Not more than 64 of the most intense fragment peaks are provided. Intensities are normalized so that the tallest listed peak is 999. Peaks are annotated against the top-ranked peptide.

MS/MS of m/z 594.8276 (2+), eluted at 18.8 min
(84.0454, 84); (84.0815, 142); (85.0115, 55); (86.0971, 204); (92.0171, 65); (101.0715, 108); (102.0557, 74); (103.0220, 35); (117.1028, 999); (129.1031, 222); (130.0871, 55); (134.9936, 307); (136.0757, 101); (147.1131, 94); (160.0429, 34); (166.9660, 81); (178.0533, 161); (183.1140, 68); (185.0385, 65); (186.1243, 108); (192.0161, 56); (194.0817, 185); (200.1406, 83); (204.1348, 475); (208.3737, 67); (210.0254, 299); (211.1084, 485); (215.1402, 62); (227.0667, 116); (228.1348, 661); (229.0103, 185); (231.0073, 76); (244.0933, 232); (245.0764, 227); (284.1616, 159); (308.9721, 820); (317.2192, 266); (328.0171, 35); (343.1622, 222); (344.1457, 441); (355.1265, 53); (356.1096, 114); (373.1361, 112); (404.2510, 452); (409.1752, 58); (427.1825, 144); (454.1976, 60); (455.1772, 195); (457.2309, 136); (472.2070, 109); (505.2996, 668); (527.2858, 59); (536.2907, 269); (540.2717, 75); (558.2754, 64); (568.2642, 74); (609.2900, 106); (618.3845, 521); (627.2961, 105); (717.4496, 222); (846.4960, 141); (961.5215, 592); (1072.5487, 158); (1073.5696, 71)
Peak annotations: {"y1": 147.1131, "y2": 204.1348, "y3": 317.2192, "y4": 404.2510, "y5": 505.2996, "y6": 618.3845, "y7": 717.4496, "y8": 846.4960, "y9": 961.5215, "b2": 228.1348, "b3": 343.1622, "b4": 472.2070, "y1-H2O": 129.1031, "y1-NH3": 130.0871, "y2-H2O": 186.1243, "y10-NH3": 1072.5487, "y10-H2O++": 536.2907, "b2-NH3": 211.1084, "b4-H2O": 454.1976, "b4-NH3": 455.1772, "a2": 200.1406, "internal IT": 215.1402, "internal DE-H2O": 227.0667, "internal QD": 244.0933, "internal DE": 245.0764, "internal DEV": 344.1457, "internal QDE-H2O": 355.1265, "internal QDE": 373.1361, "internal DEVI": 457.2309, "immonium E-H2O": 84.0454, "immonium K-NH3": 84.0815, "immonium L/I": 86.0971, "immonium Q": 101.0715, "immonium E": 102.0557}
Candidate sequences: {"VQDEVITSLGK": "near certain"}
Modifications: none
Chemical formula: C51H89N13O19
Share of listed intensity explained: 63%
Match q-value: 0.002
Precursor neutral mass: 1187.641 Da
Specificity: one end was not made by the enzyme

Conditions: The protease used was trypsin. Spectra from Q Exactive HF, fragmentation method HCD.